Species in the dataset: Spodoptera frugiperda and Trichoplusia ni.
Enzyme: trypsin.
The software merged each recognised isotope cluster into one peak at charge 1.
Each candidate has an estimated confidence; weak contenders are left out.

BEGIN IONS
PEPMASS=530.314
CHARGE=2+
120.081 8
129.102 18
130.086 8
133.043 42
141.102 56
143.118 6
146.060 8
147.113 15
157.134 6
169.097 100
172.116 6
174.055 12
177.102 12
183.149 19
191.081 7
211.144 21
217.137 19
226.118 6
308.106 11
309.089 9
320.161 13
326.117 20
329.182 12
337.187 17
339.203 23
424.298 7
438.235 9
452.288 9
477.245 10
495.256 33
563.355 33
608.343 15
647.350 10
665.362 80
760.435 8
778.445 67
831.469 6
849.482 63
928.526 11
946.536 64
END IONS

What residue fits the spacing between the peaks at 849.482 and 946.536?
The spacing comes out at 97.054. That corresponds to proline (P), residue mass 97.053.

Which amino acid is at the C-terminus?
K, that is, lysine.

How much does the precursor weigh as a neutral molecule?
1058.613 Da, calculated as (m/z − 1.00728) × 2.

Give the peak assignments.
y1 147.113, y2 337.187, y3 438.235, y4 495.256, y5 608.343, y6 665.362, y7 778.445, y8 849.482, y9 946.536, b2 211.144, b5 452.288, y1-H2O 129.102, y1-NH3 130.086, y2-NH3 320.161, y4-H2O 477.245, y6-H2O 647.350, y7-H2O 760.435, y8-H2O 831.469, y9-H2O 928.526, a2 183.149, internal-PA-CO 141.102, internal-PA 169.097, internal-GIGT 329.182, internal-PAIG 339.203

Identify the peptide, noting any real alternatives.
IPAIGIGTW(kyn)K
Reliability: high, 90%

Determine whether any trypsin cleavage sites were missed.
No missed sites.

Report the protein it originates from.
Aldo-keto reductase family 1 member B1-like isoform X2 (LOC118278850, A0A9R0DHV0, Spodoptera frugiperda), residues 15 to 24.

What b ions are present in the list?
b2 and b5.

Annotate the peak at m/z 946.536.
Ion: y9. m/z: 946.536. Corresponds to the last 9 residues (PAIGIGTWK), charge 1+.